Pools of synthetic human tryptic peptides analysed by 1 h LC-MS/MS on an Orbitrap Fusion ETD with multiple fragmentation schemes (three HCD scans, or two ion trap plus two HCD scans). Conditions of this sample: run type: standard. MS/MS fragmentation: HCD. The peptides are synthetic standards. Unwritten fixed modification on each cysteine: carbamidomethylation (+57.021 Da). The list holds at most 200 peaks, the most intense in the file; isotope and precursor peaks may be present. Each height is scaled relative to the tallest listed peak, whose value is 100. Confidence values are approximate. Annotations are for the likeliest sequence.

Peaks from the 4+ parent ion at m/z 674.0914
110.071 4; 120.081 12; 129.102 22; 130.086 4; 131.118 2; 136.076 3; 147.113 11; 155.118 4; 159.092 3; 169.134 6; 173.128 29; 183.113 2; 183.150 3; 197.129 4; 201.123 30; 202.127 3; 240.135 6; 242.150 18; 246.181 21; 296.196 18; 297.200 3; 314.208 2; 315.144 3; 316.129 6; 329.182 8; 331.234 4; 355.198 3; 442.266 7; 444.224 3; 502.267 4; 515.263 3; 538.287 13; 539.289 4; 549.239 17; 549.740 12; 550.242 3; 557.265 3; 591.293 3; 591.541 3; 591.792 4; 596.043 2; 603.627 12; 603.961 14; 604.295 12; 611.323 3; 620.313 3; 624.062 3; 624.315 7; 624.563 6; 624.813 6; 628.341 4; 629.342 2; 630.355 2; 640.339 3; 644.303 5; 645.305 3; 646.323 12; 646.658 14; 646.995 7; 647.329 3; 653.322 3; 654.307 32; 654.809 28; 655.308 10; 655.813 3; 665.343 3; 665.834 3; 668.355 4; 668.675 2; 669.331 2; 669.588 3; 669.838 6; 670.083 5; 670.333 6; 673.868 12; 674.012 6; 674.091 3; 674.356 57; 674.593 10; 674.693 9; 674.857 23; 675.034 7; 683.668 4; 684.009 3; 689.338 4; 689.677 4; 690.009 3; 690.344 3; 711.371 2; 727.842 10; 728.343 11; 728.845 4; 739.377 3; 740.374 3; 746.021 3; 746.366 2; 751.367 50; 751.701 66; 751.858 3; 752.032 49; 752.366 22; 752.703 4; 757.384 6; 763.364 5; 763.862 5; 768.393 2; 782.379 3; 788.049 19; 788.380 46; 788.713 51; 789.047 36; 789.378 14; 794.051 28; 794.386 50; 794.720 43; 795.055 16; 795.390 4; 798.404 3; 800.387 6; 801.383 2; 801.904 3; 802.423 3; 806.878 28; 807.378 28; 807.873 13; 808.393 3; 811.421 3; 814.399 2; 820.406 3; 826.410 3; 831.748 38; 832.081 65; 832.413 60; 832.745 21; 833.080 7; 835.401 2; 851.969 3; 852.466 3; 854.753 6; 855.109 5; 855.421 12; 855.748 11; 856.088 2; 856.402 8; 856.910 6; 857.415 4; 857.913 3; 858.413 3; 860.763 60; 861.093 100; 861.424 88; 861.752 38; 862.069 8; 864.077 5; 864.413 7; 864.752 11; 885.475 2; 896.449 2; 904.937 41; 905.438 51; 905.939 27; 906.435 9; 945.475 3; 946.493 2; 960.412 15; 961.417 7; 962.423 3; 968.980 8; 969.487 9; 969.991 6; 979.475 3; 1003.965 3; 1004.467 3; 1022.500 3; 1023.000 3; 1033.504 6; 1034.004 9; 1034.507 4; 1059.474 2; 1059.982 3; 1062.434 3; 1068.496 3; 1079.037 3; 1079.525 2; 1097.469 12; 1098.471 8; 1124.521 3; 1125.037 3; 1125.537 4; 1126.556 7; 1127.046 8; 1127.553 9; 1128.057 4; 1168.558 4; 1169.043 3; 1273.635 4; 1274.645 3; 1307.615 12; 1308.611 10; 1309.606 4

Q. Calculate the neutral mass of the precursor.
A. 2692.336 Da [(m/z − 1.00728) × 4].

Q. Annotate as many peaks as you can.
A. {"147.11": "y1 +K", "246.18": "y2 +V", "538.29": "y4 +YE", "653.32": "y5 +D", "800.39": "y6 +F", "960.41": "y7 +C", "1097.47": "y8 +H", "549.24": "y8 2+", "1307.62": "y10 +PI", "654.31": "y10 2+", "727.84": "y11 2+ +F", "763.36": "y12 2+ +A", "806.88": "y13 2+ +S", "856.40": "y14 2+ +V", "904.94": "y15 2+ +P", "603.63": "y15 3+", "968.98": "y16 2+ +K", "646.32": "y16 3+", "1033.50": "y17 2+ +E", "689.34": "y17 3+", "1126.56": "y18 2+ +W", "751.37": "y18 3+", "794.05": "y19 3+ +Q", "831.75": "y20 3+ +I", "624.06": "y20 4+", "860.76": "y21 3+ +S", "201.12": "b2 +LS", "314.21": "b3 +I", "442.27": "b4 +Q", "628.34": "b5 +W", "757.38": "b6 +E", "885.48": "b7 +K", "129.10": "y1-H2O", "130.09": "y1-NH3", "782.38": "y6-H2O", "183.11": "b2-H2O", "296.20": "b3-H2O", "611.32": "b5-NH3", "739.38": "b6-H2O", "173.13": "a2", "669.59": "prec-H2O 4+", "669.84": "prec-NH3 4+", "674.09": "prec 4+", "169.13": "int(PV-CO)", "197.13": "int(PV)", "242.15": "int(IQ)", "315.14": "int(QW)", "316.13": "int(WE)", "329.18": "int(SIQ)", "355.20": "int(EKP)", "444.22": "int(WEK)", "502.27": "int(PVSAF)", "515.26": "int(SIQW)", "110.07": "immonium H", "120.08": "immonium F", "136.08": "immonium Y", "159.09": "immonium W", "202.13": "b2 13C", "297.20": "b3-H2O 13C", "539.29": "y4 13C", "549.74": "y8 2+ 13C", "550.24": "y8 2+ 13C2", "603.96": "y15 3+ 13C", "604.30": "y15 3+ 13C2", "624.32": "y20 4+ 13C", "624.56": "y20 4+ 13C2", "624.81": "y20 4+ 13C3", "629.34": "b5 13C", "646.66": "y16 3+ 13C", "647.00": "y16 3+ 13C2", "647.33": "y16 3+ 13C3", "654.81": "y10 2+ 13C", "655.31": "y10 2+ 13C2", "655.81": "y10 2+ 13C3", "670.08": "prec-NH3 4+ 13C", "670.33": "prec-NH3 4+ 13C2", "689.68": "y17 3+ 13C", "690.01": "y17 3+ 13C2", "690.34": "y17 3+ 13C3", "728.34": "y11 2+ 13C", "728.85": "y11 2+ 13C2", "740.37": "b6-H2O 13C", "751.70": "y18 3+ 13C", "752.03": "y18 3+ 13C2", "752.37": "y18 3+ 13C3", "763.86": "y12 2+ 13C", "794.39": "y19 3+ 13C", "794.72": "y19 3+ 13C2", "795.06": "y19 3+ 13C3", "801.38": "y6 13C", "807.38": "y13 2+ 13C", "807.87": "y13 2+ 13C2", "832.08": "y20 3+ 13C", "832.41": "y20 3+ 13C2", "832.75": "y20 3+ 13C3", "856.91": "y14 2+ 13C", "857.42": "y14 2+ 13C2", "857.91": "y14 2+ 13C3", "861.09": "y21 3+ 13C", "861.42": "y21 3+ 13C2", "861.75": "y21 3+ 13C3", "905.44": "y15 2+ 13C", "905.94": "y15 2+ 13C2", "906.44": "y15 2+ 13C3", "961.42": "y7 13C", "962.42": "y7 13C2", "969.49": "y16 2+ 13C", "969.99": "y16 2+ 13C2", "1034.00": "y17 2+ 13C", "1034.51": "y17 2+ 13C2", "1098.47": "y8 13C", "1308.61": "y10 13C", "1309.61": "y10 13C2"}

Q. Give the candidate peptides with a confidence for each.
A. LSIQWEKPVSAFPIHCFDYEVK (0.99)